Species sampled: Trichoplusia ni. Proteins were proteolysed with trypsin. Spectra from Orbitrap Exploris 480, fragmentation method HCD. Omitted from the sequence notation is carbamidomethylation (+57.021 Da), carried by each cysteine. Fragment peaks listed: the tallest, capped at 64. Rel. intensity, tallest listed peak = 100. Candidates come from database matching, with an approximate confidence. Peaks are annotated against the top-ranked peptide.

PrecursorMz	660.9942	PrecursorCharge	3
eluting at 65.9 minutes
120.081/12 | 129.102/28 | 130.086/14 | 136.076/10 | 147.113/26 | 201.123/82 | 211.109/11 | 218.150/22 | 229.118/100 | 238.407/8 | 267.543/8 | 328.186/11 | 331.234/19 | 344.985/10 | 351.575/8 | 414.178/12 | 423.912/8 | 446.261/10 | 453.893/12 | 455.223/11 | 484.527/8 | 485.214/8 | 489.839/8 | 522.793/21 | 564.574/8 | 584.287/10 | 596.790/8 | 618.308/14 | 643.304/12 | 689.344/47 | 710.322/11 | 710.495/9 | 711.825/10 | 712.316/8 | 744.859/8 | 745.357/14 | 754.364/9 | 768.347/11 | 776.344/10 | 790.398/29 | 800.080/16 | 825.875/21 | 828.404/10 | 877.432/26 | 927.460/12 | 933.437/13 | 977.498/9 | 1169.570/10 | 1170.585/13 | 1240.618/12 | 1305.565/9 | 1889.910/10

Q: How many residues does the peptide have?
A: Peptide length = 18 residues.

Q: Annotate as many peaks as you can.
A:
147.11  y1
218.15  y2
331.23  y3
446.26  y4
618.31  y6
689.34  y7
790.40  y8
927.46  y9
1169.57  y11
1240.62  y12
229.12  b2
328.19  b3
825.88  b15^2+
129.10  y1-H2O
130.09  y1-NH3
455.22  y9-H2O^2+
744.86  y14-H2O^2+
745.36  y14-NH3^2+
211.11  b2-H2O
201.12  a2
414.18  int. FEH
485.21  int. FEHA
120.08  imm(F)

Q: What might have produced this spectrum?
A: VEVFEHALEHTAGDDLAK [near certain, 99%]